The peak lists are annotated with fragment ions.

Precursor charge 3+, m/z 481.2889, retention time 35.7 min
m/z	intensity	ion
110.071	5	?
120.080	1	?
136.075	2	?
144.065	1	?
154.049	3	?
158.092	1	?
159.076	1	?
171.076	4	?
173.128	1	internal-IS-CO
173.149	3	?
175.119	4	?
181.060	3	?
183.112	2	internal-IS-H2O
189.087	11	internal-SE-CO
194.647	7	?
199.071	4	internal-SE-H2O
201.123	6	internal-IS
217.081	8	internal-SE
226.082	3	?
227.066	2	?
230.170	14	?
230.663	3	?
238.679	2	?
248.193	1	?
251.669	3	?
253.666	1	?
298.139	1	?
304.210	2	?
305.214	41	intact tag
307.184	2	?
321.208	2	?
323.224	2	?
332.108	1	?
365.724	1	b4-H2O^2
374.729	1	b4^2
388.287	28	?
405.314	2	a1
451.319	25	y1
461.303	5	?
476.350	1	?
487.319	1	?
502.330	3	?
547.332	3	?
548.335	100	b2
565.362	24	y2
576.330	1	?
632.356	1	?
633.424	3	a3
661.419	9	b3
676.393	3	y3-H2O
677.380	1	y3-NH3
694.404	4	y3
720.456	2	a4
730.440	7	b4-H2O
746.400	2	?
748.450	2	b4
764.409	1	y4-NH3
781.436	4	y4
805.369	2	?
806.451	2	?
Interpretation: K(+304.21)DISENK(+304.21)
Confidence: 0.80
Other contenders: (+304.21)-KDISENK(+304.21) - 0.05; something unlisted - 0.15
Same sequence; the site is what is uncertain.
Protein: Heat shock cognate 71 kDa protein (Hspa8, P63017)

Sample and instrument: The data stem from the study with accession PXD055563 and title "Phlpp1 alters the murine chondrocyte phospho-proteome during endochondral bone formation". Sample source (organism): Mus musculus. The digestion used trypsin. Data were collected on Orbitrap Fusion Lumos.